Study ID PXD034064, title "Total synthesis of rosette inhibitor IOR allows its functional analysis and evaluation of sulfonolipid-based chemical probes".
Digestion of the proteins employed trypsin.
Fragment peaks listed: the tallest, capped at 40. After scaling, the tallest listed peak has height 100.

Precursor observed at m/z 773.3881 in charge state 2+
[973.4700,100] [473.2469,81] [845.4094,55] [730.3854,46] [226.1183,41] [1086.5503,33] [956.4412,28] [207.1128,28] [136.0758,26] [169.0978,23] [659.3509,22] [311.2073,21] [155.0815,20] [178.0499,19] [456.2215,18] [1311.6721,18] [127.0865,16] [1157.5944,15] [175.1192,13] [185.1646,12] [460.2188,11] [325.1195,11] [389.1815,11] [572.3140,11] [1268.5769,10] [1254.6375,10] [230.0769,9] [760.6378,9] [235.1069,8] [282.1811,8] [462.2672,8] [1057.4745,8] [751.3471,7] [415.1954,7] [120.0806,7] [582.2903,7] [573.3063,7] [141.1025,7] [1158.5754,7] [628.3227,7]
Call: AYGPAIQDASVPNSR
Confidence in the match: secure
Modified residues: none | Chemical formula: C66H104N20O23 | Mass error: +2.2 ppm | Share of listed intensity explained: 81% | Cleavages seen: 11 of 14 | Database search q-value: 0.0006 | Source protein: RCR-type E3 ubiquitin transferase (PTSG_11546, F2TVK2) | Residues: 4142-4156 | Species: Salpingoeca rosetta | Neutral mass: 1544.762 Da | Order not shown by the fragments: A1-Y2, P12-S14
Ion assignments:
y1	175.1192
y4	473.2469
y5	572.3140
y6	659.3509
y7	730.3854
y8	845.4094
y9	973.4700
y10	1086.5503
y11	1157.5944
y12	1254.6375
y13	1311.6721
b2	235.1069
b4	389.1815
b5	460.2188
b6	573.3063
y4-NH3	456.2215
b10-H2O	956.4412
a2	207.1128
int GP-CO	127.0865
int PA-CO	141.1025
int GP	155.0815
int PA	169.0978
int GPA	226.1183
int PAI	282.1811
immonium Y	136.0758